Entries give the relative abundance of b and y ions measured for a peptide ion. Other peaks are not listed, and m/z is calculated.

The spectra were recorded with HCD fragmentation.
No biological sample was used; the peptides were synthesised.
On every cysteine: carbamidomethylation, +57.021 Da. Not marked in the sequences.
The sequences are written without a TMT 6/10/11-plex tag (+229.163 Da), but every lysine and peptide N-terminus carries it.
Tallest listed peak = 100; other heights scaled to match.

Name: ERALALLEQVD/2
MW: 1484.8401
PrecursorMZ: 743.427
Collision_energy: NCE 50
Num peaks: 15
134.045 28 y1+
233.113 11 y2+
359.213 35 b1+
385.740 100 b5++
442.282 70 b6++
498.824 17 b7++
515.314 35 b2+
563.345 9 b8++
586.351 19 b3+
627.374 1 b9++
699.435 32 b4+
770.472 70 b5+
883.556 33 b6+
996.640 7 b7+
1125.683 9 b8+

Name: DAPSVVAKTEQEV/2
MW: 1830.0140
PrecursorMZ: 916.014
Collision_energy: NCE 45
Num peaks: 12
118.086 1 y1+
345.197 100 b1+
416.234 30 b2+
513.287 7 b3+
600.319 22 b4+
613.879 2 b8++
699.387 15 b5+
728.924 1 b10++
798.456 8 b6+
869.493 4 b7+
962.536 1 y6+
1033.573 1 y7+

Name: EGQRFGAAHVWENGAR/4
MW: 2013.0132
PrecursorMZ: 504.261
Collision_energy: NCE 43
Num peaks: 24
175.119 36 y1+
246.156 2 y2+
303.178 9 y3+
350.701 6 b4++
359.213 8 b1+
395.211 2 b9+++
416.234 7 b2+
417.220 42 y4+
452.746 8 b6++
484.738 1 y8++
488.264 51 b7++
490.260 1 b11+++
523.783 100 b8++
533.274 3 b12+++
533.603 2 y14+++
544.293 5 b3+
546.263 43 y5+
590.295 1 b14+++
592.312 52 b9++
641.846 3 b10++
732.342 53 y6+
831.411 9 y7+
975.521 4 b7+
1046.558 10 b8+

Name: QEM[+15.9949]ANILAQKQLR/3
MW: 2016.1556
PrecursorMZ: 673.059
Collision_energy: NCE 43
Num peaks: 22
175.119 100 y1+
288.203 14 y2+
358.229 90 b1+
387.263 9 y4++
416.262 15 y3+
451.293 6 y5++
486.811 10 y6++
487.271 62 b2+
543.353 11 y7++
599.895 6 y8++
634.307 10 b3+
656.917 8 y9++
692.435 18 y10++
773.519 9 y4+
819.387 11 b5+
901.578 10 y5+
932.471 4 b6+
972.615 27 y6+
1085.699 21 y7+
1198.783 5 y8+
1312.826 5 y9+
1383.863 3 y10+

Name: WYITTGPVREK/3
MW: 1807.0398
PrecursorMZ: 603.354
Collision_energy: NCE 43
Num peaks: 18
331.213 32 y3++
376.276 55 y1+
416.250 67 b1+
457.785 7 y6++
505.318 38 y2+
508.309 6 y7++
558.832 11 y8++
579.313 100 b2+
692.397 41 b3+
696.906 28 y10++
793.445 17 b4+
894.492 8 b5+
914.562 15 y6+
951.514 25 b6+
1015.610 17 y7+
1116.657 30 y8+
1229.741 15 y9+
1392.805 20 y10+

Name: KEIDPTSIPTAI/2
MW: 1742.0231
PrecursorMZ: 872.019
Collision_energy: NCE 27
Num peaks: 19
203.139 3 y2+
304.187 3 y3+
401.239 92 y4+
514.324 4 y5+
571.845 4 b6++
587.428 1 b1+
601.356 2 y6+
615.361 30 b7++
671.903 100 b8++
716.471 1 b2+
720.429 6 b9++
770.953 17 b10++
799.456 7 y8+
806.472 20 b11++
829.555 2 b3+
944.582 16 b4+
1142.682 2 b6+
1229.714 4 b7+
1342.798 28 b8+